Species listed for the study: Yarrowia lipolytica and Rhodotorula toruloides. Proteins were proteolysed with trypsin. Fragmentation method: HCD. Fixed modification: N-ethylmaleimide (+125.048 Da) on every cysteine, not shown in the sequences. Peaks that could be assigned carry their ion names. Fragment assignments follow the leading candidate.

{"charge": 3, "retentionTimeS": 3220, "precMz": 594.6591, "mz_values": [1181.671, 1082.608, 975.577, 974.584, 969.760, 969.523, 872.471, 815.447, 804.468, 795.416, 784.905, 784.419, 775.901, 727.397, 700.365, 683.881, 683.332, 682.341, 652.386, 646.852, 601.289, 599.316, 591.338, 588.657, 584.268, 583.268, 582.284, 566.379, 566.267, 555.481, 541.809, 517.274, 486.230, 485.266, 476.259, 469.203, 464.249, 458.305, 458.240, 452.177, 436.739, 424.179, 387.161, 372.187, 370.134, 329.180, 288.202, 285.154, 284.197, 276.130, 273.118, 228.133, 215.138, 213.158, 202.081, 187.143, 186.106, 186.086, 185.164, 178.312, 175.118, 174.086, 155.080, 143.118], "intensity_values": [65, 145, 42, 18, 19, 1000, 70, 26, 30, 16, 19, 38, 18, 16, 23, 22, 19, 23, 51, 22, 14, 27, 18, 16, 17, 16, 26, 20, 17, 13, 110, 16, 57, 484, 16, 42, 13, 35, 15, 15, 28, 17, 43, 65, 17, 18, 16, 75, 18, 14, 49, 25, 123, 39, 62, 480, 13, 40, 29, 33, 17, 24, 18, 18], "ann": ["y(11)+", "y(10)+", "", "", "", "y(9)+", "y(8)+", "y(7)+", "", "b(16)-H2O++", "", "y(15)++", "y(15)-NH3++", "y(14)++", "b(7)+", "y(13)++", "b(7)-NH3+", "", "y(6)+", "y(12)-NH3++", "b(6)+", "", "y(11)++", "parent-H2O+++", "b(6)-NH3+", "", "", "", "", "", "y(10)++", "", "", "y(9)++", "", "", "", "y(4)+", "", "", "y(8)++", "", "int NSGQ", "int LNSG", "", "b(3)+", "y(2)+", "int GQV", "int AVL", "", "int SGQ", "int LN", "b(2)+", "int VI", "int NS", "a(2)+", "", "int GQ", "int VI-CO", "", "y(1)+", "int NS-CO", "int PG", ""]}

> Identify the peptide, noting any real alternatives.
TLNSGQVIPGYGHAVLR [0.99]

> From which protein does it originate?
Citrate synthase (Rt10032_c14g5204, A0A511KLD1, Rhodotorula toruloides), residues 328 to 344; number of other genes with the same peptide: 4.